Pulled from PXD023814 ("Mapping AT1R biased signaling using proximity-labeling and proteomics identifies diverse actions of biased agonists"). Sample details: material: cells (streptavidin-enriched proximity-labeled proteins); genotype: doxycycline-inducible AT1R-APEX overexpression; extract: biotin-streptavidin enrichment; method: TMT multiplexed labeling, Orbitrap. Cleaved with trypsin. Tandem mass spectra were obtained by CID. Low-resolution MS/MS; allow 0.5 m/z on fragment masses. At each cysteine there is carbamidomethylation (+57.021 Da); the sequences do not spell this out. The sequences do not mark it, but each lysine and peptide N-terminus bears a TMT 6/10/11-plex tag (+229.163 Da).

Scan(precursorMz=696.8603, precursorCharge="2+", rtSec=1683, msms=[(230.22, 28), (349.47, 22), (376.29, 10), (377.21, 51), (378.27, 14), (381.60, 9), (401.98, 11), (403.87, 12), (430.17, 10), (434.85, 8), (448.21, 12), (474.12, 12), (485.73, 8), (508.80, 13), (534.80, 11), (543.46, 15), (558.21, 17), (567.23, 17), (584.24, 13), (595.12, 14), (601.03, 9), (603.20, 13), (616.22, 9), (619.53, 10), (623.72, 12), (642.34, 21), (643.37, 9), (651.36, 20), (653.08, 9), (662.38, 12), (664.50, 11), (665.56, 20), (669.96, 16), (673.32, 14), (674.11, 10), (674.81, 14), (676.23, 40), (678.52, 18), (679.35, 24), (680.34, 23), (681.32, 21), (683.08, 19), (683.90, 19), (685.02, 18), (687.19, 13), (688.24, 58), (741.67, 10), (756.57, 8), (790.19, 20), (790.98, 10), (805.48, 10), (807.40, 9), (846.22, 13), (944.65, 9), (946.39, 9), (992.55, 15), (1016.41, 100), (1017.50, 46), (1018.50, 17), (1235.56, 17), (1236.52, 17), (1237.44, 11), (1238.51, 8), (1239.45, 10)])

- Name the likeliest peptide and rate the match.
  #1 FPENVECLR	95%

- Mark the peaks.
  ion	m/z
b1	377.21
b1 M+1	378.27
y3-H2O	430.17
y3	448.21
b2	474.12
y8²⁺	508.80
b3	603.20
y5	676.23
prec-H2O²⁺	688.24
y6	790.19
y8	1016.41
y8 M+1	1017.50

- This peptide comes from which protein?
  Intraflagellar transport protein 88 homolog (IFT88, Q13099), residues 684 to 692.